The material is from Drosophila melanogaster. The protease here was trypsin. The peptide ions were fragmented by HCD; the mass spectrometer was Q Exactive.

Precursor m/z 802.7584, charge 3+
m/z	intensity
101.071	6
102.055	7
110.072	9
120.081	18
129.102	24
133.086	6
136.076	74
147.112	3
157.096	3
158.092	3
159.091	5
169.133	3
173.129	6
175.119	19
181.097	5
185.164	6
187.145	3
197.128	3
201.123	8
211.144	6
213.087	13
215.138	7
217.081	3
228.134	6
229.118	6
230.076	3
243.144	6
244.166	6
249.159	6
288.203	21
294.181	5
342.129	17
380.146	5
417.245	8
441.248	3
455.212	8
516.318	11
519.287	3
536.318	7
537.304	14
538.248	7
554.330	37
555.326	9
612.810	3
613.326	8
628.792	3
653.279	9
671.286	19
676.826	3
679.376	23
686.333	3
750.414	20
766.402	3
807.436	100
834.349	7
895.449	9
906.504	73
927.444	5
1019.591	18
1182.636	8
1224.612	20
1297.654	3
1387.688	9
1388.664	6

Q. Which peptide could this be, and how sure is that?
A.
1) KNPTIPDELTDYIVGAYVELR | 99%

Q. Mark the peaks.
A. y1 at 175.119, y2 at 288.203, y3 at 417.245, y4 at 516.318, y5 at 679.376, y6 at 750.414, y7 at 807.436, y8 at 906.504, y9 at 1019.591, b2 at 243.144, b4 at 441.248, b5 at 554.330, b7 at 766.402, b8 at 895.449, b11 at 1224.612, b11(2+) at 612.810, b12 at 1387.688, y1-NH3 at 158.092, b5-H2O at 536.318, b5-NH3 at 537.304, int VG-CO at 129.102, int VG at 157.096, int TI-CO at 187.145, int TI-H2O at 197.128, int VE-CO at 201.123, int IP at 211.144, int PD at 213.087, int TI at 215.138, int TD at 217.081, int VGA at 228.134, int VE at 229.118, int PDE at 342.129, int TDY at 380.146, int IPDE at 455.212, int PDELTD at 671.286, imm. E at 102.055, imm. Y at 136.076

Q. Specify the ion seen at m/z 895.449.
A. The m/z 895.449 peak is b8, meaning the first 8 residues (KNPTIPDE), charge 1+.

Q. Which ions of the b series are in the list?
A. b2, b4, b5, b7, b8, b11 and b12.